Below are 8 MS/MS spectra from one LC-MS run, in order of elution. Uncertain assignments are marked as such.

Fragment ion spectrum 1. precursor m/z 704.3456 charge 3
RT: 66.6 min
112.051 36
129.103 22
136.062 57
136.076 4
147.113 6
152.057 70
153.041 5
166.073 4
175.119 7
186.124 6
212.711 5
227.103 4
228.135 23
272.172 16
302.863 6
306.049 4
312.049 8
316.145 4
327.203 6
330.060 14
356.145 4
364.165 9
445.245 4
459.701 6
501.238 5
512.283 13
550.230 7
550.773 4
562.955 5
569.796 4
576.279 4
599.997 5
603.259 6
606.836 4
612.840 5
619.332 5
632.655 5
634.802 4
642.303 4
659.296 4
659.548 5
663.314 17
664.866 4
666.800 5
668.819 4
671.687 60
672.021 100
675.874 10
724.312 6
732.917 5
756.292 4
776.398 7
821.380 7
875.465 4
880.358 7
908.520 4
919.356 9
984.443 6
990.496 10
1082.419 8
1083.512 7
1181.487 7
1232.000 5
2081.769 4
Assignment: T(ph)DSRDKPLKDVIIADC(cam)GK (confidence 80%); else TDS(ph)RDKPLKDVIIADC(cam)GK (confidence 20%)
The doubt is over which residue is modified.
Taxon: Homo sapiens
Peak identities, taking the likeliest candidate:
112.051 36 "none"
129.103 22 "y1-H2O+"
136.062 57 "none"
136.076 4 "none"
147.113 6 "y1+"
152.057 70 "none"
153.041 5 "none"
166.073 4 "none"
175.119 7 "none"
186.124 6 "y2-H2O+"
212.711 5 "none"
227.103 4 "none"
228.135 23 "none"
272.172 16 "none"
302.863 6 "none"
306.049 4 "none"
312.049 8 "none"
316.145 4 "none"
327.203 6 "none"
330.060 14 "none"
356.145 4 "none"
364.165 9 "y3+"
445.245 4 "none"
459.701 6 "none"
501.238 5 "none"
512.283 13 "b9-H3PO4++"
550.230 7 "y5+"
550.773 4 "none"
562.955 5 "none"
569.796 4 "b10-H3PO4++"
576.279 4 "none"
599.997 5 "none"
603.259 6 "none"
606.836 4 "none"
612.840 5 "none"
619.332 5 "b11-H3PO4++"
632.655 5 "none"
634.802 4 "none"
642.303 4 "none"
659.296 4 "none"
659.548 5 "none"
663.314 17 "y6+"
664.866 4 "y12++"
666.800 5 "none"
668.819 4 "none"
671.687 60 "parent-H3PO4+++"
672.021 100 "parent-H3PO4+++ isotope"
675.874 10 "b12-H3PO4++"
724.312 6 "none"
732.917 5 "none"
756.292 4 "none"
776.398 7 "y7+"
821.380 7 "none"
875.465 4 "y8+"
880.358 7 "b7+"
908.520 4 "none"
919.356 9 "none"
984.443 6 "none"
990.496 10 "y9+"
1082.419 8 "none"
1083.512 7 "none"
1181.487 7 "none"
1232.000 5 "none"
2081.769 4 "none"

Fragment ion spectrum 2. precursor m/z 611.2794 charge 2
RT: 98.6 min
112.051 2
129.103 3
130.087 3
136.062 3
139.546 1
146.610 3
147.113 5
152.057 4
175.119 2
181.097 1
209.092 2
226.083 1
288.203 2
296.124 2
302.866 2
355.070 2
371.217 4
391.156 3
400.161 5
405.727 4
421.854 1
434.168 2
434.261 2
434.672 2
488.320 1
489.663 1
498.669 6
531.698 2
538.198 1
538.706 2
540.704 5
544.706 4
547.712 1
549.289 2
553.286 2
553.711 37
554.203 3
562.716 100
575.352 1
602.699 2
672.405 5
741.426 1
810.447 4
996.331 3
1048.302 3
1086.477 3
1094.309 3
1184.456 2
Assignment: (pyro)-QPSSS(ph)PSSIIR (confidence 90%)
PTMs: cyclisation to pyroglutamate on the N-terminus and phosphorylation on S5 | Taxon: Homo sapiens | Residues whose order the peaks leave open: Q1-P2, S4-S5, S8-I9
Peak identities:
112.051 2 "none"
129.103 3 "none"
130.087 3 "none"
136.062 3 "none"
139.546 1 "none"
146.610 3 "none"
147.113 5 "none"
152.057 4 "none"
175.119 2 "y1+"
181.097 1 "a2+"
209.092 2 "b2+"
226.083 1 "none"
288.203 2 "y2+"
296.124 2 "b3+"
302.866 2 "none"
355.070 2 "none"
371.217 4 "y7-H3PO4++"
391.156 3 "none"
400.161 5 "none"
405.727 4 "none"
421.854 1 "none"
434.168 2 "none"
434.261 2 "none"
434.672 2 "none"
488.320 1 "y4+"
489.663 1 "none"
498.669 6 "none"
531.698 2 "none"
538.198 1 "none"
538.706 2 "none"
540.704 5 "none"
544.706 4 "none"
547.712 1 "none"
549.289 2 "none"
553.286 2 "none"
553.711 37 "none"
554.203 3 "none"
562.716 100 "none"
575.352 1 "y5+"
602.699 2 "none"
672.405 5 "y6+"
741.426 1 "y7-H3PO4+"
810.447 4 "none"
996.331 3 "none"
1048.302 3 "none"
1086.477 3 "none"
1094.309 3 "none"
1184.456 2 "none"

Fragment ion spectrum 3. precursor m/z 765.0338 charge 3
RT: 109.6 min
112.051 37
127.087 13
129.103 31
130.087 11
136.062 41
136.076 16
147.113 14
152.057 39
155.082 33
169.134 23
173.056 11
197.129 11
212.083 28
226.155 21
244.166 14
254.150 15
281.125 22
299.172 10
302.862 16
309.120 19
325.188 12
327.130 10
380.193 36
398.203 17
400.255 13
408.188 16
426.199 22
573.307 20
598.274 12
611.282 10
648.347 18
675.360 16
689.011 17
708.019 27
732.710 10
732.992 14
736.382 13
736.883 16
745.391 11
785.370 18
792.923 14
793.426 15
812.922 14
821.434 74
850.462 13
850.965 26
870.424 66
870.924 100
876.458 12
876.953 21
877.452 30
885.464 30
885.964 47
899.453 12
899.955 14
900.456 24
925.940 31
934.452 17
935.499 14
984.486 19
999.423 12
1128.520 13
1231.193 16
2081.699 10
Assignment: GDGPVQGIINFEQKES(ph)NGPVK (confidence 85%)
PTMs: phosphorylation on S16 | Taxon: Homo sapiens | Residues whose order the peaks leave open: G1-D2, G3-P4, I9-F11, E12-N17, G18-V20
Peak identities:
112.051 37 "none"
127.087 13 "none"
129.103 31 "y1-H2O+"
130.087 11 "y1-NH3+"
136.062 41 "none"
136.076 16 "none"
147.113 14 "y1+"
152.057 39 "none"
155.082 33 "none"
169.134 23 "none"
173.056 11 "b2+"
197.129 11 "none"
212.083 28 "none"
226.155 21 "none"
244.166 14 "none"
254.150 15 "int GPV"
281.125 22 "none"
299.172 10 "int QGI"
302.862 16 "none"
309.120 19 "b4-H2O+"
325.188 12 "int PVQ"
327.130 10 "b4+"
380.193 36 "none"
398.203 17 "a5+"
400.255 13 "y4+"
408.188 16 "b5-H2O+"
426.199 22 "b5+"
573.307 20 "none"
598.274 12 "y10++"
611.282 10 "b7+"
648.347 18 "none"
675.360 16 "none"
689.011 17 "none"
708.019 27 "none"
732.710 10 "none"
732.992 14 "none"
736.382 13 "y13-H3PO4++"
736.883 16 "y13-H3PO4++ isotope"
745.391 11 "none"
785.370 18 "y13++"
792.923 14 "y14-H3PO4++"
793.426 15 "y14-H3PO4++ isotope"
812.922 14 "none"
821.434 74 "y15-H3PO4++"
850.462 13 "none"
850.965 26 "none"
870.424 66 "y15++"
870.924 100 "y15++ isotope"
876.458 12 "none"
876.953 21 "none"
877.452 30 "none"
885.464 30 "y16-H3PO4++"
885.964 47 "y16-H3PO4++ isotope"
899.453 12 "none"
899.955 14 "none"
900.456 24 "none"
925.940 31 "y16-NH3++"
934.452 17 "y16++"
935.499 14 "none"
984.486 19 "none"
999.423 12 "none"
1128.520 13 "none"
1231.193 16 "none"
2081.699 10 "none"

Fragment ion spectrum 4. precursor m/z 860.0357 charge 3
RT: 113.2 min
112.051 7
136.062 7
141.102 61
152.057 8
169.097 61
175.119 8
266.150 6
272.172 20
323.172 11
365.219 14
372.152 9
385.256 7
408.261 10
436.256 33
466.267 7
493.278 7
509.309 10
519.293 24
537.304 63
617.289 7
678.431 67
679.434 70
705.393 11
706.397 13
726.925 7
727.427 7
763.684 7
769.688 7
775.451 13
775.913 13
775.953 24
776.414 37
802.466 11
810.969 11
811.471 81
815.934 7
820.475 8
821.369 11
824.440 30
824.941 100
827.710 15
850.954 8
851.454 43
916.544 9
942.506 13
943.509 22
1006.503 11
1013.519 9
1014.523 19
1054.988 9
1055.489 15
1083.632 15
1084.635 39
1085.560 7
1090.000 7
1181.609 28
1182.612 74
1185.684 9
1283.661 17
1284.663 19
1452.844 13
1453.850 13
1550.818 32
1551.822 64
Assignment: SSQS(ph)PQELFEISRPQS(ph)PESER (confidence 35%); else S(ph)SQSPQELFEISRPQS(ph)PESER (confidence 10%); else SS(ph)QSPQELFEISRPQS(ph)PESER (confidence 5%)
The doubt is over which residue is modified.
Peak identities, taking the likeliest candidate:
112.051 7 "none"
136.062 7 "none"
141.102 61 "none"
152.057 8 "none"
169.097 61 "none"
175.119 8 "y1+"
266.150 6 "none"
272.172 20 "none"
323.172 11 "none"
365.219 14 "none"
372.152 9 "b4-H3PO4+"
385.256 7 "none"
408.261 10 "none"
436.256 33 "none"
466.267 7 "none"
493.278 7 "none"
509.309 10 "none"
519.293 24 "none"
537.304 63 "none"
617.289 7 "y5+"
678.431 67 "none"
679.434 70 "none"
705.393 11 "none"
706.397 13 "none"
726.925 7 "none"
727.427 7 "none"
763.684 7 "none"
769.688 7 "none"
775.451 13 "none"
775.913 13 "none"
775.953 24 "none"
776.414 37 "none"
802.466 11 "none"
810.969 11 "none"
811.471 81 "none"
815.934 7 "none"
820.475 8 "none"
821.369 11 "y13++"
824.440 30 "none"
824.941 100 "none"
827.710 15 "none"
850.954 8 "none"
851.454 43 "none"
916.544 9 "none"
942.506 13 "none"
943.509 22 "none"
1006.503 11 "none"
1013.519 9 "none"
1014.523 19 "none"
1054.988 9 "y17++"
1055.489 15 "y17++ isotope"
1083.632 15 "none"
1084.635 39 "none"
1085.560 7 "none"
1090.000 7 "none"
1181.609 28 "none"
1182.612 74 "none"
1185.684 9 "none"
1283.661 17 "none"
1284.663 19 "none"
1452.844 13 "none"
1453.850 13 "none"
1550.818 32 "none"
1551.822 64 "none"

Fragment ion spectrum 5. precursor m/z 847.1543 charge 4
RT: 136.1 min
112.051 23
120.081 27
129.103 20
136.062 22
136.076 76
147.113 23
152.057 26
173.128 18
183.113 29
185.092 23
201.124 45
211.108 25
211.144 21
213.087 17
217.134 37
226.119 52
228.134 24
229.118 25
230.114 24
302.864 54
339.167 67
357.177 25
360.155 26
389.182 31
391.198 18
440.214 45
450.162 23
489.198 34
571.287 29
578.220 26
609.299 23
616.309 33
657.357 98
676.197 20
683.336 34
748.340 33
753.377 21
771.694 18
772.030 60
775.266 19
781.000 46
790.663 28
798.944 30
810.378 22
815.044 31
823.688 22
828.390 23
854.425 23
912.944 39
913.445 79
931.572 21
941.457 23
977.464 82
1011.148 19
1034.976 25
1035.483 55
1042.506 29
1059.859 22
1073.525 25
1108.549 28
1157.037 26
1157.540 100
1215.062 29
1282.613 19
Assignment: EVQTPQYLNPFDEPEAFVTIKDS(ph)PPQSTK (confidence 80%); else EVQTPQYLNPFDEPEAFVT(ph)IKDSPPQSTK (confidence 10%)
The doubt is over which residue is modified.
Taxon: Homo sapiens
Peak identities, taking the likeliest candidate:
112.051 23 "none"
120.081 27 "imm. F"
129.103 20 "y1-H2O+"
136.062 22 "none"
136.076 76 "imm. Y"
147.113 23 "y1+"
152.057 26 "none"
173.128 18 "none"
183.113 29 "none"
185.092 23 "none"
201.124 45 "a2+"
211.108 25 "b2-H2O+"
211.144 21 "none"
213.087 17 "none"
217.134 37 "none"
226.119 52 "none"
228.134 24 "none"
229.118 25 "b2+"
230.114 24 "none"
302.864 54 "none"
339.167 67 "b3-H2O+"
357.177 25 "b3+"
360.155 26 "int PFD"
389.182 31 "int PQY"
391.198 18 "int YLN"
440.214 45 "b4-H2O+"
450.162 23 "none"
489.198 34 "int PFDE"
571.287 29 "none"
578.220 26 "none"
609.299 23 "none"
616.309 33 "int PQYLN"
657.357 98 "y6+"
676.197 20 "none"
683.336 34 "b6+"
748.340 33 "none"
753.377 21 "none"
771.694 18 "y20+++"
772.030 60 "none"
775.266 19 "none"
781.000 46 "none"
790.663 28 "none"
798.944 30 "none"
810.378 22 "none"
815.044 31 "none"
823.688 22 "none"
828.390 23 "b7-H2O+"
854.425 23 "none"
912.944 39 "y16++"
913.445 79 "y16++ isotope"
931.572 21 "none"
941.457 23 "none"
977.464 82 "y17++"
1011.148 19 "none"
1034.976 25 "y18++"
1035.483 55 "y18++ isotope"
1042.506 29 "none"
1059.859 22 "none"
1073.525 25 "b9+"
1108.549 28 "none"
1157.037 26 "y20++"
1157.540 100 "none"
1215.062 29 "none"
1282.613 19 "none"

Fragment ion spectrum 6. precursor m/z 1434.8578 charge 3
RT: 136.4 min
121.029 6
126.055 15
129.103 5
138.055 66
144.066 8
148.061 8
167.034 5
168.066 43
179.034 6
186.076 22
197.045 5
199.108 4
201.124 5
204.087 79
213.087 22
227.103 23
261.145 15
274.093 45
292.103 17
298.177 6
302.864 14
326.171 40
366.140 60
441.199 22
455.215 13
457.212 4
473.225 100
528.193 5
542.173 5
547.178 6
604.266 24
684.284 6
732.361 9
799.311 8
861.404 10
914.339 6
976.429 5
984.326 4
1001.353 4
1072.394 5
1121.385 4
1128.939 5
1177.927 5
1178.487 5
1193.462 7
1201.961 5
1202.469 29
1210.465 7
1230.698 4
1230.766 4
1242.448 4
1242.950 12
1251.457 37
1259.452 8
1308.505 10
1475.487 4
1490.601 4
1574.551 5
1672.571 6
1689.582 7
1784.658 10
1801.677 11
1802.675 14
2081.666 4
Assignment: FSEMM(ox)NNMGGDEDVDLPEVDGADDDS(ph)QDSDDEKMPDLE (confidence 30%); else FSEM(ox)MNNMGGDEDVDLPEVDGADDDS(ph)QDSDDEKMPDLE (confidence 30%); else FSEMMNNM(ox)GGDEDVDLPEVDGADDDS(ph)QDSDDEKMPDLE (confidence 25%)
The doubt is over which residue is modified.
Taxon: Homo sapiens
Peak identities, taking the likeliest candidate:
121.029 6 "none"
126.055 15 "none"
129.103 5 "none"
138.055 66 "none"
144.066 8 "none"
148.061 8 "y1+"
167.034 5 "none"
168.066 43 "none"
179.034 6 "none"
186.076 22 "none"
197.045 5 "none"
199.108 4 "none"
201.124 5 "none"
204.087 79 "none"
213.087 22 "none"
227.103 23 "none"
261.145 15 "y2+"
274.093 45 "none"
292.103 17 "none"
298.177 6 "none"
302.864 14 "none"
326.171 40 "int DLP"
366.140 60 "none"
441.199 22 "int PEVD"
455.215 13 "y4-H2O+"
457.212 4 "int MPDL"
473.225 100 "y4+"
528.193 5 "none"
542.173 5 "none"
547.178 6 "none"
604.266 24 "y5+"
684.284 6 "none"
732.361 9 "y6+"
799.311 8 "none"
861.404 10 "y7+"
914.339 6 "none"
976.429 5 "y8+"
984.326 4 "b8-NH3+"
1001.353 4 "b8+"
1072.394 5 "none"
1121.385 4 "none"
1128.939 5 "none"
1177.927 5 "none"
1178.487 5 "y10+"
1193.462 7 "none"
1201.961 5 "none"
1202.469 29 "y22-H3PO4++"
1210.465 7 "none"
1230.698 4 "none"
1230.766 4 "none"
1242.448 4 "y22-H2O++"
1242.950 12 "y22-NH3++"
1251.457 37 "y22++"
1259.452 8 "none"
1308.505 10 "none"
1475.487 4 "none"
1490.601 4 "y13-H3PO4+"
1574.551 5 "none"
1672.571 6 "none"
1689.582 7 "none"
1784.658 10 "b16-NH3+"
1801.677 11 "b16+"
1802.675 14 "b16+ isotope"
2081.666 4 "none"

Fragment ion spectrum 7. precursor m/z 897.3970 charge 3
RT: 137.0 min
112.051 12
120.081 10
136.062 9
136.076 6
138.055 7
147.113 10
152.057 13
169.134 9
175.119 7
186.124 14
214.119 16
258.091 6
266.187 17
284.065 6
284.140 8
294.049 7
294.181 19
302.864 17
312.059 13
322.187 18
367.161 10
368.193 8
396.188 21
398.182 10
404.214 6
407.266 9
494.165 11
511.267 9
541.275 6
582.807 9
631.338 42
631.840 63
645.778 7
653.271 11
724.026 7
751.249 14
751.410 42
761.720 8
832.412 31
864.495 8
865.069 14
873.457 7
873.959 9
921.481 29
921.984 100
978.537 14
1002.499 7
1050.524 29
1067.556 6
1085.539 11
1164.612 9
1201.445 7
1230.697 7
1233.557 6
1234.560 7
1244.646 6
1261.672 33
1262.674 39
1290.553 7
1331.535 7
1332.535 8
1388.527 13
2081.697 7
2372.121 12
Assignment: S(ph)GSLS(ph)PC(cam)PPGDTLPWNLPLHEQK (confidence 75%); else SGS(ph)LS(ph)PC(cam)PPGDTLPWNLPLHEQK (confidence 20%)
The doubt is over which residue is modified.
Taxon: Homo sapiens
Peak identities, taking the likeliest candidate:
112.051 12 "none"
120.081 10 "none"
136.062 9 "none"
136.076 6 "none"
138.055 7 "none"
147.113 10 "y1+"
152.057 13 "none"
169.134 9 "none"
175.119 7 "none"
186.124 14 "none"
214.119 16 "none"
258.091 6 "none"
266.187 17 "none"
284.065 6 "a3+"
284.140 8 "none"
294.049 7 "b3-H2O+"
294.181 19 "none"
302.864 17 "none"
312.059 13 "b3+"
322.187 18 "none"
367.161 10 "int PPGD"
368.193 8 "none"
396.188 21 "none"
398.182 10 "int PWN"
404.214 6 "y3+"
407.266 9 "none"
494.165 11 "b5-H3PO4+"
511.267 9 "int LPWN"
541.275 6 "y4+"
582.807 9 "y9++"
631.338 42 "y10++"
631.840 63 "y10++ isotope"
645.778 7 "none"
653.271 11 "none"
724.026 7 "none"
751.249 14 "b7-H3PO4+"
751.410 42 "y6+"
761.720 8 "none"
832.412 31 "none"
864.495 8 "y7+"
865.069 14 "none"
873.457 7 "none"
873.959 9 "none"
921.481 29 "y16++"
921.984 100 "none"
978.537 14 "y8+"
1002.499 7 "none"
1050.524 29 "none"
1067.556 6 "none"
1085.539 11 "none"
1164.612 9 "y9+"
1201.445 7 "none"
1230.697 7 "none"
1233.557 6 "none"
1234.560 7 "none"
1244.646 6 "y10-NH3+"
1261.672 33 "y10+"
1262.674 39 "y10+ isotope"
1290.553 7 "none"
1331.535 7 "b13-H3PO4+"
1332.535 8 "b13-H3PO4+ isotope"
1388.527 13 "none"
2081.697 7 "none"
2372.121 12 "none"

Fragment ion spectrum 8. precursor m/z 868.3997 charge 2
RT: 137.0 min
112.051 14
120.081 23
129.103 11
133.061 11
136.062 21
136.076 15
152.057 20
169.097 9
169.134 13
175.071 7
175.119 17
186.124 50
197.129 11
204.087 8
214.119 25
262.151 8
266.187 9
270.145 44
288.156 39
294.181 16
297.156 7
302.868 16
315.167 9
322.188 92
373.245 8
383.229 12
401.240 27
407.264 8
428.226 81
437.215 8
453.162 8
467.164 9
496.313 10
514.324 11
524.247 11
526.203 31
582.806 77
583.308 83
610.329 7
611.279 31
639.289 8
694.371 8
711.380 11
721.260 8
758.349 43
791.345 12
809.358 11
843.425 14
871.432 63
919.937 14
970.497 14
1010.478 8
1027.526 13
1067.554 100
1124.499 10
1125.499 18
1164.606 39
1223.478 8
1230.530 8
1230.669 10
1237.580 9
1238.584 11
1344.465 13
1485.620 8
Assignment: SSLLLDT(ph)VTSIPS(ph)SR (confidence 65%); else SSLLLDTVT(ph)SIPS(ph)SR (confidence 15%); else SSLLLDT(ph)VTSIPSS(ph)R (confidence 10%); else SSLLLDTVTS(ph)IPS(ph)SR (confidence 5%)
The doubt is over which residue is modified.
Taxon: Homo sapiens
Peak identities, taking the likeliest candidate:
112.051 14 "none"
120.081 23 "none"
129.103 11 "none"
133.061 11 "none"
136.062 21 "none"
136.076 15 "none"
152.057 20 "none"
169.097 9 "none"
169.134 13 "none"
175.071 7 "b2+"
175.119 17 "y1+"
186.124 50 "none"
197.129 11 "none"
204.087 8 "none"
214.119 25 "none"
262.151 8 "y2+"
266.187 9 "none"
270.145 44 "b3-H2O+"
288.156 39 "b3+"
294.181 16 "none"
297.156 7 "none"
302.868 16 "none"
315.167 9 "none"
322.188 92 "none"
373.245 8 "a4+"
383.229 12 "b4-H2O+"
401.240 27 "b4+"
407.264 8 "none"
428.226 81 "y4-H3PO4+"
437.215 8 "none"
453.162 8 "none"
467.164 9 "none"
496.313 10 "b5-H2O+"
514.324 11 "b5+"
524.247 11 "none"
526.203 31 "y4+"
582.806 77 "none"
583.308 83 "none"
610.329 7 "none"
611.279 31 "none"
639.289 8 "y5+"
694.371 8 "none"
711.380 11 "none"
721.260 8 "none"
758.349 43 "none"
791.345 12 "none"
809.358 11 "y7-H2O+"
843.425 14 "none"
871.432 63 "none"
919.937 14 "none"
970.497 14 "none"
1010.478 8 "b9+"
1027.526 13 "none"
1067.554 100 "none"
1124.499 10 "y10-H3PO4+"
1125.499 18 "none"
1164.606 39 "none"
1223.478 8 "none"
1230.530 8 "none"
1230.669 10 "none"
1237.580 9 "y11-H3PO4+"
1238.584 11 "y11-H3PO4+ isotope"
1344.465 13 "none"
1485.620 8 "none"

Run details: The sample analysed here came from Homo sapiens. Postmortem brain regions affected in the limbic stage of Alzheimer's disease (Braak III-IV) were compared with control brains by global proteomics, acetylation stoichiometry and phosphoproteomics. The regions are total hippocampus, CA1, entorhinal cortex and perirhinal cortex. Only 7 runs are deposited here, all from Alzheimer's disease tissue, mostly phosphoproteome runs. Cryostat sections lysed in SDS/DTT, alkylated, ethanol precipitated; lysines chemically acetylated with NAS-d3 for global/acetylome, or Fe(III)-IMAC phosphopeptide enrichment; tryptic digestion; nanoLC C18 on Q Exactive HF-X, top20 or top15 DDA. Sample details: material: brain tissue, entorhinal cortex; clinical group: Alzheimer's disease (Braak stage III-IV); extract: Fe(III)-IMAC phosphopeptide enrichment. The protease here was trypsin. Ions fragmented via HCD.